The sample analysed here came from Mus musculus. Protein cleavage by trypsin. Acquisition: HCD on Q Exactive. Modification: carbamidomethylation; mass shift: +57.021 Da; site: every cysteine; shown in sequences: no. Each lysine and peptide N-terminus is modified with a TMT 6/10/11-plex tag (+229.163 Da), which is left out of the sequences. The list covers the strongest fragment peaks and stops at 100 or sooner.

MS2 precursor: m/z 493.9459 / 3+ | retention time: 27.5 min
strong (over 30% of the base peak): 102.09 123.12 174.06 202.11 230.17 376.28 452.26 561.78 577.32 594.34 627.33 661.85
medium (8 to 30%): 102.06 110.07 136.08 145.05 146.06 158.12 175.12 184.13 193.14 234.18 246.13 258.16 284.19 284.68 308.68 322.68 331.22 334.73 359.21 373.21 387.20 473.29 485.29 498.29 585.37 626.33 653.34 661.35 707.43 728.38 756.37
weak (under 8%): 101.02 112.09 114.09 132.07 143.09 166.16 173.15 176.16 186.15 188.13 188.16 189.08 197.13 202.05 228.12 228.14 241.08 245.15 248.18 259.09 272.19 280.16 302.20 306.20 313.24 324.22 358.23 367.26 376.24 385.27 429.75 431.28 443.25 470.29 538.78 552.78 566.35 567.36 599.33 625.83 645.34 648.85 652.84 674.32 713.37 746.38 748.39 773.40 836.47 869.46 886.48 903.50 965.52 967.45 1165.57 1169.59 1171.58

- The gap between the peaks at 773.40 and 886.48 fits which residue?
  Subtraction gives 113.08, which matches the residue mass of leucine or isoleucine (L/I) (113.08).

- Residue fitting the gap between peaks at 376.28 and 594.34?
  Difference 218.06, in line with tryptophan (W) with dioxidation (residue mass 218.07).

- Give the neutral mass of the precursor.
  Multiplying (m/z − 1.00728) by 3 gives a neutral mass of 1478.816 Da.

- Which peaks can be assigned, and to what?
  - 376.28: y1
- 594.34: y2
- 707.43: y3
- 836.47: y4
- 965.52: y5
- 359.21: b1
- 258.16: b2 2+
- 322.68: b3 2+
- 773.40: b4
- 387.20: b4 2+
- 886.48: b5
- 552.78: b6 2+
- 577.32: y2-NH3
- 498.29: b2-NH3
- 627.33: b3-NH3
- 756.37: b4-NH3
- 869.46: b5-NH3
- 331.22: a1
- 102.06: immonium E
- 112.09: immonium R-NH3
- 230.17: tag ion

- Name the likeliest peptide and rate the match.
  EREELW(diox)K, 0.90

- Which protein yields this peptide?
  Serine/threonine-protein phosphatase 2A 56 kDa regulatory subunit alpha isoform (Ppp2r5a, Q6PD03), residues 450 to 456; it is shared, with other genes numbering 1.

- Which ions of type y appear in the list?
  y1, y2, y3, y4 and y5.